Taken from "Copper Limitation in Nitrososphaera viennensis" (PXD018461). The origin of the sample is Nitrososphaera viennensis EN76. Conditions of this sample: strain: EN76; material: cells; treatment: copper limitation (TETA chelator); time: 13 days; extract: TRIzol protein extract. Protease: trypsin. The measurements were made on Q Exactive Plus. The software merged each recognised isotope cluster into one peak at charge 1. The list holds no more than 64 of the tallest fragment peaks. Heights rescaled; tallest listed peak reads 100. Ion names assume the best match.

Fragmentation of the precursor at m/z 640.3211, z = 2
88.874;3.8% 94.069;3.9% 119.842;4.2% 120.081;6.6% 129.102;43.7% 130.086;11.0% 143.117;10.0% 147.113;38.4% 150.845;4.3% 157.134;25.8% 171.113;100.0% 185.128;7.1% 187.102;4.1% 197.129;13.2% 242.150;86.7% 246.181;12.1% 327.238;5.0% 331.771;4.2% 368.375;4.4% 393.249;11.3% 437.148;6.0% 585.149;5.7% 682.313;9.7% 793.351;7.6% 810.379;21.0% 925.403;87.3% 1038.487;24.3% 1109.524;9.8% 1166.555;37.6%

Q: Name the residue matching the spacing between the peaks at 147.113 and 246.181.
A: For a gap of 99.068, the match is valine (V), with residue mass 99.068.

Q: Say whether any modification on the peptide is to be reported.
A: Yes, specifically carbamidomethylation on C7.

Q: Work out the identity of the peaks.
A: y1 (147.113), y2 (246.181), y3 (393.249), y5 (682.313), y6 (810.379), y7 (925.403), y8 (1038.487), y9 (1109.524), y10 (1166.555), b2 (171.113), b3 (242.150), y1-H2O (129.102), y1-NH3 (130.086), y6-NH3 (793.351), a2 (143.117), internal AL-CO (157.134), internal AL (185.128), internal C[Carbamidomethyl]EF (437.148), immonium F (120.081)

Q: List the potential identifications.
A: LGALDQC[Carbamidomethyl]EFVK
ID confidence: confident, 99%
Other possibilities: none

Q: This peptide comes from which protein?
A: Putative transcriptional regulator, ArsR family (NVIE_008490, A0A060HEH3), residues 119 to 129.